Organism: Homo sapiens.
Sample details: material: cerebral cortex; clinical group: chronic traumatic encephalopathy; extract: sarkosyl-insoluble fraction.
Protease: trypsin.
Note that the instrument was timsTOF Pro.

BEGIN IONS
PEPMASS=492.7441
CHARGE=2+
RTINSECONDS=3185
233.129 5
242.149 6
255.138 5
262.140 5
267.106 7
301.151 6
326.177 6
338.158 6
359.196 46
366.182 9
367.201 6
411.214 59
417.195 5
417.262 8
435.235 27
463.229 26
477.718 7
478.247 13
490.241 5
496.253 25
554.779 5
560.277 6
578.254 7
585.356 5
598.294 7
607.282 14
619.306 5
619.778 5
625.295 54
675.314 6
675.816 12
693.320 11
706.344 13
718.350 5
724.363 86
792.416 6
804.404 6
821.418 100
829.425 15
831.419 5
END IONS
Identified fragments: y(2) (262.14) | y(3) (359.20) | y(4) (496.25) | y(5) (625.30) | y(6) (724.36) | y(7) (821.42) | y(7)^2+ (411.21) | y(4)-18 (478.25) | y(5)-18 (607.28) | y(6)-18 (706.34) | y(7)-17 (804.40) | a(2) (233.13) | int(PVEH) (463.23) | int(PVEHPD) (675.31)
Call: YPVEHPDK
Estimated confidence: high, 99%
Error: +2.4 ppm; Explained intensity: 70%; Backbone bonds with an ion: 6 of 7; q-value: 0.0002; Cleavage: one end was not made by the enzyme; Residues the ladder does not order: D7-K8